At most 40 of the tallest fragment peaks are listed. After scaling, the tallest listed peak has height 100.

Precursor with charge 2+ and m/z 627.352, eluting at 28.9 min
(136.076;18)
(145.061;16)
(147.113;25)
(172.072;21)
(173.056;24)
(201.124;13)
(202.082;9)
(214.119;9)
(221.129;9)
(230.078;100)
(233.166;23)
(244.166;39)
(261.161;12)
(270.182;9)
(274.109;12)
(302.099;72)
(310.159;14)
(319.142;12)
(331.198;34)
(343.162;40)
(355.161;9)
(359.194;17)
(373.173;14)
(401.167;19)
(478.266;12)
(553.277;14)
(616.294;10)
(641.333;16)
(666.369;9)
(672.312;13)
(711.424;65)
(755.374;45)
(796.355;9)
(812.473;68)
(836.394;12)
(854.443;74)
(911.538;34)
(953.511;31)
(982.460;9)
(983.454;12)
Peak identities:
y1 147.113
y4 711.424
y5 812.473
y6 911.538
b2 230.078
b3 343.162
a2 202.082
TPK[Biotin] internal 553.277
TPK[Biotin]I internal 666.369
Proposed sequence: DNLVTPK[Biotin]IK
Chance of being right: 85%
Molecular formula: C56H96N14O16S | Theoretical neutral mass: 1252.6849 Da | Matched intensity: 36% | Cleavages seen: 5 of 8 | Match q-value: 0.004

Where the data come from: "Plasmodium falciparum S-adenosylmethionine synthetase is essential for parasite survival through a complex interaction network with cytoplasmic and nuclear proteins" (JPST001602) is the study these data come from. Sample conditions: organism: Plasmodium falciparum; strain: NF54; extract: streptavidin pull-down of biotinylated proteins; method: nanoLC-MS/MS Orbitrap Exploris 480 DDA positive mode. Digested with trypsin. Dissociation method: HCD.